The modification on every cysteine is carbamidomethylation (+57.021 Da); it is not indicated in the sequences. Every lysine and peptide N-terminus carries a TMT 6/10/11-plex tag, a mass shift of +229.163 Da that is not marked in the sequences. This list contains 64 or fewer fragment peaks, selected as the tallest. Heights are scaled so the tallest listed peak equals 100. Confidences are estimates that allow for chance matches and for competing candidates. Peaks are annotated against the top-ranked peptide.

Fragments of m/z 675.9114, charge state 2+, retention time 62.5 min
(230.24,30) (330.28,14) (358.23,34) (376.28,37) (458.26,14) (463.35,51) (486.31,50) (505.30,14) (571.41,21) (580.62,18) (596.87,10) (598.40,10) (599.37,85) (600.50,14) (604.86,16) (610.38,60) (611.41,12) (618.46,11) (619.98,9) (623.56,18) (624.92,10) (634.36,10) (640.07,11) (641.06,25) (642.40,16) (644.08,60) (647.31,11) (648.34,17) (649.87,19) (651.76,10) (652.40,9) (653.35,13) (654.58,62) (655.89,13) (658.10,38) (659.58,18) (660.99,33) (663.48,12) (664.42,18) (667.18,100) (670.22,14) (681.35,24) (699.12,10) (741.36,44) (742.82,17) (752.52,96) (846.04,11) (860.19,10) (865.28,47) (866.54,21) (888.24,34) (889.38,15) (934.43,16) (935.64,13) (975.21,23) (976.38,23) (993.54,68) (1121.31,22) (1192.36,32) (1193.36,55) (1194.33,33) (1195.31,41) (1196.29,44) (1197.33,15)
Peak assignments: 376.28 (y1 +K); 463.35 (y2 +S); 610.38 (y3 +F); 681.35 (y4 +A); 752.52 (y5 +A); 865.28 (y6 +L); 993.54 (y7 +Q); 358.23 (b1 +Q); 486.31 (b2 +Q); 599.37 (b3 +L); 670.22 (b4 +A); 741.36 (b5 +A); 663.48 (y4-H2O); 664.42 (y4-NH3); 652.40 (b4-H2O); 653.35 (b4-NH3); 330.28 (a1); 458.26 (a2); 571.41 (a3); 667.18 (parent-H2O²⁺); 600.50 (b3 isotope); 611.41 (y3 isotope)
Plausible peptides: {"QQLAAFSK": "99%"}
PTMs: only the fixed ones; Chemical formula: C56[13C]8H105N13[15N]2O16; Precursor mass error: +0.7 ppm; Matched intensity: 48%; Species: Homo sapiens; Measured neutral mass: 1349.808 Da

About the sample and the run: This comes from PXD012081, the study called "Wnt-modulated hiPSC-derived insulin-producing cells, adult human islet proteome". The sample material stems from Homo sapiens. Experimental condition: run type: fraction series; material: hiPSC-derived pancreatic endocrine cells and adult pancreatic islets (mixed in TMT pool); extract: basic pH reversed-phase peptide fraction. Proteins were digested with trypsin. Fragmentation was carried out by CID, with Orbitrap Fusion as the instrument. Expect fragment mass errors of up to 0.5 m/z.